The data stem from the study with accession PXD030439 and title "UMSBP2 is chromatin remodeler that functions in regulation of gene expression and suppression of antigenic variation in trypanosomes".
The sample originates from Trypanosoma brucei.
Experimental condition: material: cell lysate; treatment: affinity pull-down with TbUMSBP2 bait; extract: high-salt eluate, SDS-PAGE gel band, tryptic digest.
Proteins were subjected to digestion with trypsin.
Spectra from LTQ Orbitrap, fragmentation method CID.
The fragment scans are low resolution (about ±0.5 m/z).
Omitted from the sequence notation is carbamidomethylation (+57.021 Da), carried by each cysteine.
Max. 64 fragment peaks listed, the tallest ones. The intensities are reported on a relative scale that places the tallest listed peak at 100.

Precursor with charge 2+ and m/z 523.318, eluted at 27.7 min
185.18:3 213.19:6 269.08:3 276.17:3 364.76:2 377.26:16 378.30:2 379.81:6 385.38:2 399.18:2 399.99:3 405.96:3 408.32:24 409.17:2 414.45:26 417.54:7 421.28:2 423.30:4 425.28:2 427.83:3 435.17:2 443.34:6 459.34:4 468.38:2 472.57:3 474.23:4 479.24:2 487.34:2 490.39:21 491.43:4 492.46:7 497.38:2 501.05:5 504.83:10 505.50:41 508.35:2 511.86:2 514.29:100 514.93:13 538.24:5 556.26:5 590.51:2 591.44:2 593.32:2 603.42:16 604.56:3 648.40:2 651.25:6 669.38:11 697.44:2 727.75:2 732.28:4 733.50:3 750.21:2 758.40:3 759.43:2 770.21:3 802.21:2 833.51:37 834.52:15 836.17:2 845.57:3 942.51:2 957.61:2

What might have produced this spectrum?
  VLTEIITTR, probability 0.99

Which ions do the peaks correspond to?
185.18  a2
213.19  b2
276.17  y2
377.26  y3
378.30  y3 M+1
408.32  y7-H2O^2
425.28  b4-H2O
443.34  b4
490.39  y4
491.43  y4 M+1
514.29  precursor-H2O^2
556.26  b5
603.42  y5
604.56  y5 M+1
669.38  b6
833.51  y7
834.52  y7 M+1

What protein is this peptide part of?
Importin 1 (Tb09.211.4360, Q38D75), residues 152 to 160.

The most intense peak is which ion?
Identity of m/z 514.29: precursor-H2O^2 - the whole peptide after loss of water.